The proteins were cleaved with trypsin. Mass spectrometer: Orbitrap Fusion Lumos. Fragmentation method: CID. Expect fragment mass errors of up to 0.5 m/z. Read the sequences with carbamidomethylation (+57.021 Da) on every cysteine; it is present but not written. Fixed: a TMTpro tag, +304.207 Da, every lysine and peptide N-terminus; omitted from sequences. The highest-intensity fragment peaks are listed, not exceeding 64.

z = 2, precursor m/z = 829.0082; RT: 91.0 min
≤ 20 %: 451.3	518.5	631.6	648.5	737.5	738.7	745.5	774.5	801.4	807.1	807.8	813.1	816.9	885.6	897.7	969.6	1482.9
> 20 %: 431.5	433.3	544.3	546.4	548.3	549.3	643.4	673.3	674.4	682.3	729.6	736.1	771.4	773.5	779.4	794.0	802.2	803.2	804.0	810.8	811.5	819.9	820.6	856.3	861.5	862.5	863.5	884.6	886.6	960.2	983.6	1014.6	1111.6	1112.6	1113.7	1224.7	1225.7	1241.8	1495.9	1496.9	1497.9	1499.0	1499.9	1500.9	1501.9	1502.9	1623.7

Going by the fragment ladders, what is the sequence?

A neutral mass of 1656.002 Da follows from the precursor at m/z 829.0082 with charge 2+.

In the y series, reading runs from the C-terminus and begins at water plus a proton (19.018):
y(n) 544.3: +525.3 = residues not identified by this step
y(n) 643.4: +99.1 = V
y(n) 771.4: +128.0 = Q
y(n) 884.6: +113.2 = L/I
y(n) 983.6: +99.0 = V
y(n) 1111.6: +128.0 = Q
y(n) 1224.7: +113.1 = L/I
Subtract the last y ion from the whole peptide (MH+): 432.3 = Q with the terminal +304.21

The b-ion series, read from the N-terminus, with a start of 1.007 (one proton):
b1 433.3: +432.3 = Q with the terminal +304.21
b2 546.4: +113.1 = L/I
b3 674.4: +128.0 = Q
b4 773.5: +99.1 = V
b5 886.6: +113.1 = L/I
b6 1014.6: +128.0 = Q
b7 1113.7: +99.1 = V
b8 1241.8: +128.1 = Q
b10 1482.9: +241.1 = a gap (could be L/I + Q, in either order)
The last b ion falls 156.1 short of MH+ minus water, which corresponds to R

Combined: QLQVLQVQ[gap 241.1]R. These steps give only the mass of each gap. Leu and Ile weigh the same, so both are written L.

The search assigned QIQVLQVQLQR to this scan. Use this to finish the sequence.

The gap of 241.1 is LQ, calculated 241.143.
Whole peptide: calculated 1656.001 Da, measured 1656.002.

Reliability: confident
Peaks accounted for: {"y4": 544.3, "y5": 643.4, "y6": 771.4, "y7": 884.6, "y8": 983.6, "y9": 1111.6, "y10": 1224.7, "b1": 433.3, "b2": 546.4, "b3": 674.4, "b4": 773.5, "b5": 886.6, "b6": 1014.6, "b7": 1113.7, "b8": 1241.8, "b10": 1482.9, "a2": 518.5, "a4": 745.5, "parent-H2O^2": 819.9, "b4 M+1": 774.5, "y7 M+1": 885.6, "y9 M+1": 1112.6, "y10 M+1": 1225.7}